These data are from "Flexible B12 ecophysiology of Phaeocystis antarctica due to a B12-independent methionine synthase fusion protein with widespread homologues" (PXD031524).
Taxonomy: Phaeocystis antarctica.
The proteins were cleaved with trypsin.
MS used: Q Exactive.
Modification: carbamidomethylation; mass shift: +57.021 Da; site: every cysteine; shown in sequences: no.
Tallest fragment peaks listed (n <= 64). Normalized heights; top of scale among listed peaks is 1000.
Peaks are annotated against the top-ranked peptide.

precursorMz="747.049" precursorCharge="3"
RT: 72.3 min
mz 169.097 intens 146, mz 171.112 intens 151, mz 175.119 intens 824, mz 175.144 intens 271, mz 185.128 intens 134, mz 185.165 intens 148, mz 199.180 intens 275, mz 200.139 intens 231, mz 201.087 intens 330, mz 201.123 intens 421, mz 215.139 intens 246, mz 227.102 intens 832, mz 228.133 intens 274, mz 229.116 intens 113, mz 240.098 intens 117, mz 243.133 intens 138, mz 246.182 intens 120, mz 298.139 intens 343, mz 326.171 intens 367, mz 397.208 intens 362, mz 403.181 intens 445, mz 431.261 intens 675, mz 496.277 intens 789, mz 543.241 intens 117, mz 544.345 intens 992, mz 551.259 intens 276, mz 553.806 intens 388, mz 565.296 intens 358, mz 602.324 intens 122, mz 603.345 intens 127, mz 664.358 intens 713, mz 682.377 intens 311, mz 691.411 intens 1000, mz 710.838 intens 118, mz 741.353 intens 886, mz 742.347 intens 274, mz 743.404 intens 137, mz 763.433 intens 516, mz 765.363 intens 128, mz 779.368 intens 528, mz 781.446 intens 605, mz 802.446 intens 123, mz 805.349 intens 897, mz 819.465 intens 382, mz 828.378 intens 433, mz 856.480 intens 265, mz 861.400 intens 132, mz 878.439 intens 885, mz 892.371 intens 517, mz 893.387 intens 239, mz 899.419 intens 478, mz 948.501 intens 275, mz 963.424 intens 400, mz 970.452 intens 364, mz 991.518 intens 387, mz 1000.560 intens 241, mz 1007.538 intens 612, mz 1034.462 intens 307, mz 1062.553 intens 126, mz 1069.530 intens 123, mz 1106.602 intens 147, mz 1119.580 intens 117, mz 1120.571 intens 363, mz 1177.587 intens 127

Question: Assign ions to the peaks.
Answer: y1 at 175.119; internal-PEA at 298.139; b3 at 326.171; b4 at 397.208; y7²⁺ at 403.181; b5 at 496.277; b7-H2O at 664.358; b7 at 682.377; y7-CH4SO at 741.353; b8-H2O at 763.433; b8 at 781.446; y7 at 805.349; y8 at 892.371; y9-CH4SO at 899.419; y9 at 963.424; b10 at 1007.538; y10 at 1034.462; y11-CH4SO at 1069.530; b11 at 1106.602

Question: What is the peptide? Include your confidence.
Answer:
#1 VPEAVVSVPEVVAASPAEM[+15.9949]ADR (prob. 0.98)

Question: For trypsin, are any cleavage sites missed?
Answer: The peptide contains none.